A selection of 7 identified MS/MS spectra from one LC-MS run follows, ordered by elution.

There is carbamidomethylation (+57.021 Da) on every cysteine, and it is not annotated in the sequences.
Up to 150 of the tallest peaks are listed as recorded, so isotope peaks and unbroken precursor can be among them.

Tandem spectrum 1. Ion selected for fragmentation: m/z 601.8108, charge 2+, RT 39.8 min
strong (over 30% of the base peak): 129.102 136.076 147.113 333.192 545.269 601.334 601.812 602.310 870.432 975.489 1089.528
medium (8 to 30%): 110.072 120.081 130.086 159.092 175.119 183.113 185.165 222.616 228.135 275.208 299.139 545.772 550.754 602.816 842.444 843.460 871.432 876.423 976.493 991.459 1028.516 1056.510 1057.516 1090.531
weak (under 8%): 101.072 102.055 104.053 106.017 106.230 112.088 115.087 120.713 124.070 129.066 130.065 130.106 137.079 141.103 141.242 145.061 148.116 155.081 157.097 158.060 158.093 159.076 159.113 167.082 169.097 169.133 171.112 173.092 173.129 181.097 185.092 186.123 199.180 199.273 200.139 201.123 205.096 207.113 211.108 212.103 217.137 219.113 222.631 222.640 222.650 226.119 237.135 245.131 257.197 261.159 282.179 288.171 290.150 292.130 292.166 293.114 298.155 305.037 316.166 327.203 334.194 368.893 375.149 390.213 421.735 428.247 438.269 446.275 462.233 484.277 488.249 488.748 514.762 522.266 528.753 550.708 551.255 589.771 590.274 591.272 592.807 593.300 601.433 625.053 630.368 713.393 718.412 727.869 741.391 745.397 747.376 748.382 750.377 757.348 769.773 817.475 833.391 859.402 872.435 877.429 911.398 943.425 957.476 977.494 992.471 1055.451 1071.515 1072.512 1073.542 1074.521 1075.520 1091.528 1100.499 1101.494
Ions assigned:
| m/z | ion |
|---|---|
| 147.113 | y1 |
| 333.192 | y2 |
| 462.233 | y3 |
| 591.272 | y4 |
| 747.376 | y5 |
| 876.423 | y6 |
| 975.489 | y7 |
| 488.249 | y7++ |
| 1089.528 | y8 |
| 545.269 | y8++ |
| 228.135 | b2 |
| 327.203 | b3 |
| 741.391 | b6 |
| 870.432 | b7 |
| 1056.510 | b8 |
| 528.753 | b8++ |
| 129.102 | y1-H2O |
| 130.086 | y1-NH3 |
| 316.166 | y2-NH3 |
| 859.402 | y6-NH3 |
| 957.476 | y7-H2O |
| 1071.515 | y8-H2O |
| 1072.512 | y8-NH3 |
| 211.108 | b2-NH3 |
| 200.139 | a2 |
| 713.393 | a6 |
| 1028.516 | a8 |
| 592.807 | precursor-H2O++ |
| 593.300 | precursor-NH3++ |
| 601.812 | precursor++ |
| 102.055 | imm E |
| 112.088 | imm R-NH3 |
| 159.092 | imm W |
| 130.106 | y1-H2O isotope |
| 148.116 | y1 isotope |
| 334.194 | y2 isotope |
| 488.748 | y7++ isotope |
| 545.772 | y8++ isotope |
| 602.310 | precursor++ isotope |
| 602.816 | precursor++ 2nd isotope |
| 748.382 | y5 isotope |
| 871.432 | b7 isotope |
| 872.435 | b7 2nd isotope |
| 877.429 | y6 isotope |
| 976.493 | y7 isotope |
| 977.494 | y7 2nd isotope |
| 1057.516 | b8 isotope |
| 1090.531 | y8 isotope |
| 1091.528 | y8 2nd isotope |
Assignment: INVEREEWK
Est. probability: 99%
Formula: C53H83N15O17; Calculated mass: 1201.6091 Da; Matched intensity: 60%

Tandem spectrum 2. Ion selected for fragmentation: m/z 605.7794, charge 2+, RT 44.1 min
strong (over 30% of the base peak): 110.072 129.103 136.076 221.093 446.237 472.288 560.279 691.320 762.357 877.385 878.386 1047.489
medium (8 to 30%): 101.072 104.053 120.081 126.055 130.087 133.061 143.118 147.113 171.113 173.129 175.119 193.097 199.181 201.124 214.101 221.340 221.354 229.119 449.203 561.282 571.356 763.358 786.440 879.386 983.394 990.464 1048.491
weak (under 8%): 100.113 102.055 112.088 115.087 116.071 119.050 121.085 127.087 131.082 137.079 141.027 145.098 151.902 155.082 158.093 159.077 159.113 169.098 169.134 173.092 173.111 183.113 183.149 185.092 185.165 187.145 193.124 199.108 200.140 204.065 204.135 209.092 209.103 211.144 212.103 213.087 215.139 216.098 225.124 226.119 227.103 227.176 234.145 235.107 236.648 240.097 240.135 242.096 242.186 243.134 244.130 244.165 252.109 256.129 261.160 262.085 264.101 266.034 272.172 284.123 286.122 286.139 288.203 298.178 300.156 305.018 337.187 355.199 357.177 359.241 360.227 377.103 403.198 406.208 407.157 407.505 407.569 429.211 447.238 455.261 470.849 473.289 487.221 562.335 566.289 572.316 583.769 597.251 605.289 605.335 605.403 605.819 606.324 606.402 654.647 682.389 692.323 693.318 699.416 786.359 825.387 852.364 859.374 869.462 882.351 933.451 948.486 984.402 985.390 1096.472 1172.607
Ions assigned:
| m/z | ion |
|---|---|
| 175.119 | y1 |
| 446.237 | y4 |
| 560.279 | y5 |
| 691.320 | y6 |
| 762.357 | y7 |
| 877.385 | y8 |
| 990.464 | y9 |
| 1047.489 | y10 |
| 221.093 | b2 |
| 449.203 | b4 |
| 158.093 | y1-NH3 |
| 429.211 | y4-NH3 |
| 859.374 | y8-H2O |
| 487.221 | y9-NH3++ |
| 193.097 | a2 |
| 143.118 | int. GI-CO |
| 171.113 | int. GI |
| 185.092 | int. PS |
| 201.124 | int. ID-CO |
| 212.103 | int. NP |
| 229.119 | int. ID |
| 286.139 | int. GID |
| 300.156 | int. IDA |
| 357.177 | int. GIDA |
| 104.053 | imm M |
| 112.088 | imm R-NH3 |
| 136.076 | imm Y |
| 137.079 | imm Y isotope |
| 447.238 | y4 isotope |
| 561.282 | y5 isotope |
| 692.323 | y6 isotope |
| 763.358 | y7 isotope |
| 878.386 | y8 isotope |
| 879.386 | y8 2nd isotope |
| 1048.491 | y10 isotope |
Assignment: YGIDAMNPSSR
Est. probability: 99%
Formula: C50H79N15O18S; Calculated mass: 1209.5448 Da; Matched intensity: 51%

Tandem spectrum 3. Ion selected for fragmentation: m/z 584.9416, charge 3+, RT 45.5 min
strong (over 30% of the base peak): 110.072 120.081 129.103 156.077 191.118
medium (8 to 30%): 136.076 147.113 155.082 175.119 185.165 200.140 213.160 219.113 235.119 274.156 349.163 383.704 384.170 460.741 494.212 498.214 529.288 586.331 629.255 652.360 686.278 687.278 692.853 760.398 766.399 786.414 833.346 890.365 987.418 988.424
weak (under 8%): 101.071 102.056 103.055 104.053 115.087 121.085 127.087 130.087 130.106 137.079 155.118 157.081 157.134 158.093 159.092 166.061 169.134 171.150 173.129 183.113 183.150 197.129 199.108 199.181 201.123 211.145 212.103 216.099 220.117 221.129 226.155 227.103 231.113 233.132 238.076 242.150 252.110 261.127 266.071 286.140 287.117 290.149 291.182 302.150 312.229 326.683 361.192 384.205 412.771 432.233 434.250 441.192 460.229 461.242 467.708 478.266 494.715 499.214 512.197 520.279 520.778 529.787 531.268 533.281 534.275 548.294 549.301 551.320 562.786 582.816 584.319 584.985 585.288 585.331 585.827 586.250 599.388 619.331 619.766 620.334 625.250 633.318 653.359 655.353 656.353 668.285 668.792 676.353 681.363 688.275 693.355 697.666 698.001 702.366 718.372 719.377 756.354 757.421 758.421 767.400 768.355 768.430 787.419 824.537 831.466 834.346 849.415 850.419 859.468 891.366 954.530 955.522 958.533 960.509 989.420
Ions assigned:
| m/z | ion |
|---|---|
| 156.077 | y1 |
| 287.117 | y2 |
| 384.170 | y3 |
| 441.192 | y4 |
| 498.214 | y5 |
| 629.255 | y6 |
| 686.278 | y7 |
| 833.346 | y8 |
| 890.365 | y9 |
| 987.418 | y10 |
| 494.212 | y10++ |
| 619.766 | y12++ |
| 668.285 | y13++ |
| 219.113 | b2 |
| 290.149 | b3 |
| 652.360 | b6 |
| 326.683 | b6++ |
| 766.399 | b7 |
| 383.704 | b7++ |
| 432.233 | b8++ |
| 460.741 | b9++ |
| 534.275 | b10++ |
| 562.786 | b11++ |
| 191.118 | a2 |
| 127.087 | int. PG-CO |
| 155.082 | int. PG |
| 200.140 | int. AK |
| 212.103 | int. NP |
| 226.155 | int. KP |
| 235.119 | int. PH |
| 252.110 | int. HN |
| 302.150 | int. PGF |
| 349.163 | int. PHN |
| 434.250 | int. AKPH |
| 104.053 | imm M |
| 110.072 | imm H |
| 120.081 | imm F |
| 121.085 | imm F isotope |
| 157.081 | y1 isotope |
| 220.117 | b2 isotope |
| 384.205 | b7++ isotope |
| 461.242 | b9++ isotope |
| 494.715 | y10++ isotope |
| 499.214 | y5 isotope |
| 653.359 | b6 isotope |
| 668.792 | y13++ isotope |
| 687.278 | y7 isotope |
| 767.400 | b7 isotope |
| 834.346 | y8 isotope |
| 891.366 | y9 isotope |
| 988.424 | y10 isotope |
| 989.420 | y10 2nd isotope |
Assignment: FAAKPHNPGFGMGGPMH
Est. probability: 99%
Formula: C79H113N23O19S2; Calculated mass: 1751.8025 Da; Matched intensity: 53%

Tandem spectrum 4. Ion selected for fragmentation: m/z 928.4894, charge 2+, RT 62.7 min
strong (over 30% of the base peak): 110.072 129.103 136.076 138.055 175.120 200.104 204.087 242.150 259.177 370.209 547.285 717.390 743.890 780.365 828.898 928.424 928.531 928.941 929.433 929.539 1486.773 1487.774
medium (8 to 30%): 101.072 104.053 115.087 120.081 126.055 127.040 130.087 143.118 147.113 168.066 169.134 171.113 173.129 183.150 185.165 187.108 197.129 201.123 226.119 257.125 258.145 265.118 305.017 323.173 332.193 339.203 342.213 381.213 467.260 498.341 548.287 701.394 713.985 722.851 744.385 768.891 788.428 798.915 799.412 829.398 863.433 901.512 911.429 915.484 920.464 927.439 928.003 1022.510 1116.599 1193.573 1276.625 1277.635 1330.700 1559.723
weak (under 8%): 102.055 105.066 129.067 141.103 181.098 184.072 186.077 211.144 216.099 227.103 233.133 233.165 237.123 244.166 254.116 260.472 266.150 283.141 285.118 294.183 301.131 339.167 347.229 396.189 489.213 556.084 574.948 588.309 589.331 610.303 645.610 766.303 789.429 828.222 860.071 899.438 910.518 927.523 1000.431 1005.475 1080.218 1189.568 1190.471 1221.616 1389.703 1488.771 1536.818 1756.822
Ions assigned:
| m/z | ion |
|---|---|
| 147.113 | y1 |
| 332.193 | y3 |
| 547.285 | y5 |
| 717.390 | y7 |
| 788.428 | y8 |
| 901.512 | y9 |
| 1116.599 | y11 |
| 1276.625 | y12 |
| 1389.703 | y13 |
| 1486.773 | y14 |
| 743.890 | y14++ |
| 171.113 | b2 |
| 242.150 | b3 |
| 370.209 | b4 |
| 467.260 | b5 |
| 129.103 | y1-H2O |
| 130.087 | y1-NH3 |
| 258.145 | y2-NH3 |
| 798.915 | y15-H2O++ |
| 799.412 | y15-NH3++ |
| 863.433 | y17-NH3++ |
| 143.118 | a2 |
| 342.213 | a4 |
| 257.125 | int. GAQ |
| 339.203 | int. QPL |
| 489.213 | int. LCSQ |
| 101.072 | imm Q |
| 548.287 | y5 isotope |
| 744.385 | y14++ isotope |
| 789.429 | y8 isotope |
| 1277.635 | y12 isotope |
| 1487.774 | y14 isotope |
| 1488.771 | y14 2nd isotope |
Assignment: IGAQPLCSQLAGLSQGQK
Est. probability: 99%
Formula: C78H134N24O26S; Calculated mass: 1854.9622 Da; Matched intensity: 35%

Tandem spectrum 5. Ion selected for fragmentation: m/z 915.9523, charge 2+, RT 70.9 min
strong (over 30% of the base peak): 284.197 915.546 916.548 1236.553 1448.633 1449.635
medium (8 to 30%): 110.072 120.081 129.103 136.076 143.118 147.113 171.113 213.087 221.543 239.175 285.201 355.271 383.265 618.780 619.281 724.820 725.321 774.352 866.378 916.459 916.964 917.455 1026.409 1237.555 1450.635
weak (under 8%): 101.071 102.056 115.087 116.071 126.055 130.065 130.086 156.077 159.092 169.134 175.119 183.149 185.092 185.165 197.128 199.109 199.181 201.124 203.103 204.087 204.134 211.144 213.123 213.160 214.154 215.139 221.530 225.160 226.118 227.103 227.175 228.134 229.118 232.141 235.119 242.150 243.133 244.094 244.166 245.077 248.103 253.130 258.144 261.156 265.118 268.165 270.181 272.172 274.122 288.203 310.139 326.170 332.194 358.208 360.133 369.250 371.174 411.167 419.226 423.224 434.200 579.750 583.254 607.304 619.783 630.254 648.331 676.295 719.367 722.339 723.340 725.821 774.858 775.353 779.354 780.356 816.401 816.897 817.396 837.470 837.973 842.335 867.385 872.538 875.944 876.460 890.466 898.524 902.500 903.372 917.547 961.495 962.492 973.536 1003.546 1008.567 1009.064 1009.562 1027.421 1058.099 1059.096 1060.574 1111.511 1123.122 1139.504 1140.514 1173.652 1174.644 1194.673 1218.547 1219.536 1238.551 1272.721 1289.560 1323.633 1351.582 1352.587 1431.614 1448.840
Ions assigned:
| m/z | ion |
|---|---|
| 147.113 | y1 |
| 261.156 | y2 |
| 332.194 | y3 |
| 419.226 | y4 |
| 607.304 | y6 |
| 779.354 | y8 |
| 866.378 | y9 |
| 1026.409 | y10 |
| 1139.504 | y11 |
| 1236.553 | y12 |
| 618.780 | y12++ |
| 1351.582 | y13 |
| 676.295 | y13++ |
| 1448.633 | y14 |
| 724.820 | y14++ |
| 774.352 | y15++ |
| 171.113 | b2 |
| 284.197 | b3 |
| 383.265 | b4 |
| 129.103 | y1-H2O |
| 130.086 | y1-NH3 |
| 1218.547 | y12-H2O |
| 1219.536 | y12-NH3 |
| 1431.614 | y14-NH3 |
| 143.118 | a2 |
| 355.271 | a4 |
| 169.134 | int. VP-CO |
| 183.149 | int. PL-CO |
| 185.092 | int. PD-CO |
| 185.165 | int. LV-CO |
| 197.128 | int. VP |
| 199.181 | int. LL-CO |
| 211.144 | int. PL |
| 213.087 | int. PD |
| 213.160 | int. LV |
| 227.175 | int. LL |
| 274.122 | int. LC |
| 310.139 | int. PDP |
| 326.170 | int. DPL |
| 371.174 | int. PLC |
| 423.224 | int. PDPL |
| 583.254 | int. PDPLC |
| 630.254 | int. PLCSGD |
| 285.201 | b3 isotope |
| 619.281 | y12++ isotope |
| 619.783 | y12++ 2nd isotope |
| 725.321 | y14++ isotope |
| 725.821 | y14++ 2nd isotope |
| 774.858 | y15++ isotope |
| 775.353 | y15++ 2nd isotope |
| 780.356 | y8 isotope |
| 867.385 | y9 isotope |
| 1027.421 | y10 isotope |
| 1140.514 | y11 isotope |
| 1237.555 | y12 isotope |
| 1238.551 | y12 2nd isotope |
| 1352.587 | y13 isotope |
| 1449.635 | y14 isotope |
| 1450.635 | y14 2nd isotope |
Assignment: GLLVPDPLCSGDSTSANK
Est. probability: 99%
Formula: C76H127N21O29S; Calculated mass: 1829.8829 Da; Matched intensity: 60%

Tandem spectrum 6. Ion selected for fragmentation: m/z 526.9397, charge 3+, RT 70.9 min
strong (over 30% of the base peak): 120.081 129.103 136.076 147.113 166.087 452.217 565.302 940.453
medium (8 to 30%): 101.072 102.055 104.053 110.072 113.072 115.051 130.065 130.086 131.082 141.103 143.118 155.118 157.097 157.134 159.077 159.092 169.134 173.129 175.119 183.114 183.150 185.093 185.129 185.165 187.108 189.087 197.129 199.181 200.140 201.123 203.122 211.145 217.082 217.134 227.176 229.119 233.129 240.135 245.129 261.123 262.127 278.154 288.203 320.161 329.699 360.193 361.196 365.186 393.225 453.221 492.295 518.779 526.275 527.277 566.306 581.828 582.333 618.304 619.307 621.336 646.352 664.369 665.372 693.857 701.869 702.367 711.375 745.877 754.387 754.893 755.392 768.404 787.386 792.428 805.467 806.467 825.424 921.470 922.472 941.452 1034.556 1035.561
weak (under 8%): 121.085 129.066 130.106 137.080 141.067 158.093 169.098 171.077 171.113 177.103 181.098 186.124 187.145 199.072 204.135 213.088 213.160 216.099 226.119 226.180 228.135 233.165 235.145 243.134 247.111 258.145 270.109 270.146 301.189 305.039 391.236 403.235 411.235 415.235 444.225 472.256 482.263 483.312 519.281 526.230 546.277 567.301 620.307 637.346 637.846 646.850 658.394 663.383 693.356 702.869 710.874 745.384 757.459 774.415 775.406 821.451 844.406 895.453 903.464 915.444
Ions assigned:
| m/z | ion |
|---|---|
| 147.113 | y1 |
| 278.154 | y2 |
| 365.186 | y3 |
| 452.217 | y4 |
| 565.302 | y5 |
| 664.369 | y6 |
| 792.428 | y7 |
| 921.470 | y8 |
| 1034.556 | y9 |
| 581.828 | y10++ |
| 646.352 | y11++ |
| 710.874 | y12++ |
| 754.387 | y13++ |
| 159.077 | b2 |
| 787.386 | b7 |
| 915.444 | b8 |
| 129.103 | y1-H2O |
| 130.086 | y1-NH3 |
| 261.123 | y2-NH3 |
| 774.415 | y7-H2O |
| 775.406 | y7-NH3 |
| 903.464 | y8-H2O |
| 637.346 | y11-H2O++ |
| 701.869 | y12-H2O++ |
| 745.384 | y13-H2O++ |
| 745.877 | y13-NH3++ |
| 141.067 | b2-H2O |
| 270.109 | b3-H2O |
| 131.082 | a2 |
| 101.072 | imm Q |
| 102.055 | imm E |
| 104.053 | imm M |
| 130.106 | y1-H2O isotope |
| 453.221 | y4 isotope |
| 566.306 | y5 isotope |
| 582.333 | y10++ isotope |
| 637.846 | y11-H2O++ isotope |
| 646.850 | y11++ isotope |
| 665.372 | y6 isotope |
| 702.367 | y12-H2O++ isotope |
| 702.869 | y12-H2O++ 2nd isotope |
| 711.375 | y12++ isotope |
| 754.893 | y13++ isotope |
| 755.392 | y13++ 2nd isotope |
| 922.472 | y8 isotope |
| 1035.561 | y9 isotope |
Assignment: ASEEKLEQVLSSMK
Est. probability: 99%
Formula: C66H115N17O25S; Calculated mass: 1577.7971 Da; Matched intensity: 41%

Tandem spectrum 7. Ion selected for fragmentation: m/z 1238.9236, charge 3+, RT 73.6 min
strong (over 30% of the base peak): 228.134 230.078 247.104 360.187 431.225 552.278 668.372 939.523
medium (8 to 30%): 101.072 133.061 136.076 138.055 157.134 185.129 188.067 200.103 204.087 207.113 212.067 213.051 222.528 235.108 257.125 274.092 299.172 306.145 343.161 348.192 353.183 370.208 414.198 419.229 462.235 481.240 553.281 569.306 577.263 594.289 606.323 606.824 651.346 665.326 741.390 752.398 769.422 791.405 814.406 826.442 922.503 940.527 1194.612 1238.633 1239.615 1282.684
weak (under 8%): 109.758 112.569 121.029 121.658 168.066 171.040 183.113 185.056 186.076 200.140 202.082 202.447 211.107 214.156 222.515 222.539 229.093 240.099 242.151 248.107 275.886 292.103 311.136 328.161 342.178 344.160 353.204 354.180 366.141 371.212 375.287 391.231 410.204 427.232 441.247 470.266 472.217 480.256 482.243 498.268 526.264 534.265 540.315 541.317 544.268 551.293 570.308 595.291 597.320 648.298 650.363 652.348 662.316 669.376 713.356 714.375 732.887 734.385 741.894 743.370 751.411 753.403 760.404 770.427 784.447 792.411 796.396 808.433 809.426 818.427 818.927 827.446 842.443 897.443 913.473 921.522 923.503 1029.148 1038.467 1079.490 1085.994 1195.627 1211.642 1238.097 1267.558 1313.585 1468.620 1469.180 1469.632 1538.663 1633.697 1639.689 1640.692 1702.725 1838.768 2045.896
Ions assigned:
| m/z | ion |
|---|---|
| 133.061 | y1 |
| 247.104 | y2 |
| 360.187 | y3 |
| 431.225 | y4 |
| 594.289 | y5 |
| 665.326 | y6 |
| 242.151 | b2 |
| 370.208 | b3 |
| 498.268 | b4 |
| 569.306 | b5 |
| 668.372 | b6 |
| 769.422 | b7 |
| 826.442 | b8 |
| 939.523 | b9 |
| 1211.642 | b12 |
| 1282.684 | b13 |
| 229.093 | y2-H2O |
| 230.078 | y2-NH3 |
| 342.178 | y3-H2O |
| 343.161 | y3-NH3 |
| 414.198 | y4-NH3 |
| 577.263 | y5-NH3 |
| 648.298 | y6-NH3 |
| 353.183 | b3-NH3 |
| 480.256 | b4-H2O |
| 481.240 | b4-NH3 |
| 551.293 | b5-H2O |
| 552.278 | b5-NH3 |
| 650.363 | b6-H2O |
| 651.346 | b6-NH3 |
| 751.411 | b7-H2O |
| 752.398 | b7-NH3 |
| 808.433 | b8-H2O |
| 921.522 | b9-H2O |
| 922.503 | b9-NH3 |
| 1194.612 | b12-NH3 |
| 101.072 | a1 |
| 214.156 | a2 |
| 157.134 | int. LA-CO |
| 185.129 | int. LA |
| 200.103 | int. QA |
| 200.140 | int. LN-CO |
| 202.082 | int. SN |
| 207.113 | int. AY-CO |
| 228.134 | int. LN |
| 235.108 | int. AY |
| 257.125 | int. QQ |
| 299.172 | int. QAV |
| 306.145 | int. AYA |
| 328.161 | int. QQA |
| 344.160 | int. SNAA |
| 348.192 | int. LAY |
| 419.229 | int. LAYA |
| 427.232 | int. QQAV |
| 441.247 | int. LQQA |
| 462.235 | int. YALN |
| 136.076 | imm Y |
| 248.107 | y2 isotope |
| 371.212 | b3 isotope |
| 482.243 | b4-NH3 isotope |
| 553.281 | b5-NH3 isotope |
| 570.308 | b5 isotope |
| 595.291 | y5 isotope |
| 652.348 | b6-NH3 isotope |
| 669.376 | b6 isotope |
| 753.403 | b7-NH3 isotope |
| 770.427 | b7 isotope |
| 827.446 | b8 isotope |
| 923.503 | b9-NH3 isotope |
| 940.527 | b9 isotope |
Assignment: QLQQAVTGISNAAQATASDDASQHQGGGGGELAYALNN via the M+1 peak
Est. probability: 85%
Formula: C152H241N49O60; Calculated mass: 3712.7313 Da; Matched intensity: 70%

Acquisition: The sample derives from Homo sapiens. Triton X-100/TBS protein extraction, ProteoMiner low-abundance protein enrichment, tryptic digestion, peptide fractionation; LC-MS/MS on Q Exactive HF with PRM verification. The sample: material: bladder tissue; method: LC-MS/MS, Q Exactive HF. Fragmentation method: HCD.